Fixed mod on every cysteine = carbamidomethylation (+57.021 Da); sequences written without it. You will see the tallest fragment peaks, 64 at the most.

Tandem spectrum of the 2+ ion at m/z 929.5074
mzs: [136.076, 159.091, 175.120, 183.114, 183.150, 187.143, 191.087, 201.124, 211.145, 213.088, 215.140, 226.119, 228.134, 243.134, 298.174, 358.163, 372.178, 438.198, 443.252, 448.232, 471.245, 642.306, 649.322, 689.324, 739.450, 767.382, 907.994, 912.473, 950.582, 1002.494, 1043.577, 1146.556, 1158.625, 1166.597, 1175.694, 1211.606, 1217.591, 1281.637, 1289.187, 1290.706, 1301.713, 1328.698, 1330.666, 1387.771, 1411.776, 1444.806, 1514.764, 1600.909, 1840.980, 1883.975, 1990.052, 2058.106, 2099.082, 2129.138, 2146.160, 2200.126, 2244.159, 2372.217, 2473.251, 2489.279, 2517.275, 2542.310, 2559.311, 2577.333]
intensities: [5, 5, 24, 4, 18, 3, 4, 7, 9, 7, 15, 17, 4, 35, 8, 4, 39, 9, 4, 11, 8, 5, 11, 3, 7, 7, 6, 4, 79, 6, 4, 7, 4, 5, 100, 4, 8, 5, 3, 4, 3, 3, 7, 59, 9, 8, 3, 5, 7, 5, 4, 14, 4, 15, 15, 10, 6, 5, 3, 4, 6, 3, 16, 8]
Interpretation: LEEVPDPQPGPGQLLLR
Estimated confidence: highly likely
Elemental formula: C83H136N22O26
Calculated monoisotopic mass: 1856.9996 Da
Bonds covered: 6 of 16
Protein: Quinone oxidoreductase 1 (qorA5, A0ABY3YUP8)
Location: 18-34
Species: Streptomyces rimosus
Precursor neutral mass: 1857.000 Da
Order taken from the database: L1-E2, P5-D6, P7-Q8, P9-L16
Annotated peaks: 175.120 [y1], 950.582 [y9], 1175.694 [y11], 1387.771 [y13], 243.134 [b2], 372.178 [b3], 471.245 [b4], 215.140 [a2], 443.252 [a4], 213.088 [internal PD], 226.119 [internal PQ], 358.163 [internal EEV], 438.198 [internal PDPQ]

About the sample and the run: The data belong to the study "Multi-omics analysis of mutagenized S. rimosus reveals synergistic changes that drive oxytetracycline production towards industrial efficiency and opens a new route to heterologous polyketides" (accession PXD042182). The sample material stems from Streptomyces rimosus subsp. rimosus. Conditions of this sample: material: cells. The digest was prepared with trypsin. Mass spectrometer used: Q Exactive HF. Fragments with a clear isotope pattern were recalculated as singly charged ions.